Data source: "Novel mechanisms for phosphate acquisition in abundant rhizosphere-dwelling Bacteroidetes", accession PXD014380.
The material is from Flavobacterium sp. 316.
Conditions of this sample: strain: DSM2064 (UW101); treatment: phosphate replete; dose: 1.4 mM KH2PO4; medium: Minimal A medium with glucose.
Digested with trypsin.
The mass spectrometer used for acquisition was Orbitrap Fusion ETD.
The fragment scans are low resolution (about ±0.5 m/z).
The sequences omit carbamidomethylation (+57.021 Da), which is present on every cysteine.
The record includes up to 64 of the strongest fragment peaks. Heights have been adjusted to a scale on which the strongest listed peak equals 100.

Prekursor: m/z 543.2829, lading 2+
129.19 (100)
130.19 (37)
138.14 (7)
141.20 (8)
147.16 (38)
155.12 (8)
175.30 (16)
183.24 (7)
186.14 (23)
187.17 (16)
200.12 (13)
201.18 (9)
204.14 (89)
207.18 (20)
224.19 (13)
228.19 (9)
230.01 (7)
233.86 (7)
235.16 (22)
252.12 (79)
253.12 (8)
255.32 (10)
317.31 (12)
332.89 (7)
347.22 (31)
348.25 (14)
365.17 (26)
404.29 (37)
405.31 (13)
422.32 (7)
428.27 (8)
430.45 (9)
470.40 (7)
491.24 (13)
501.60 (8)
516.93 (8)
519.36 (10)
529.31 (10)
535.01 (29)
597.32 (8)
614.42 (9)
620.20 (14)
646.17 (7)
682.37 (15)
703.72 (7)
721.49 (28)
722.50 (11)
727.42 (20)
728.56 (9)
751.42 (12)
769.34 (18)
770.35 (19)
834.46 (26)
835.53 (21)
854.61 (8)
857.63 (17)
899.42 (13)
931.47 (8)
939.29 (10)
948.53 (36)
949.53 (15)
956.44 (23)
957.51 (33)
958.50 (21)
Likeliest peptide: no reliable match
Measured neutral mass: 1084.551 Da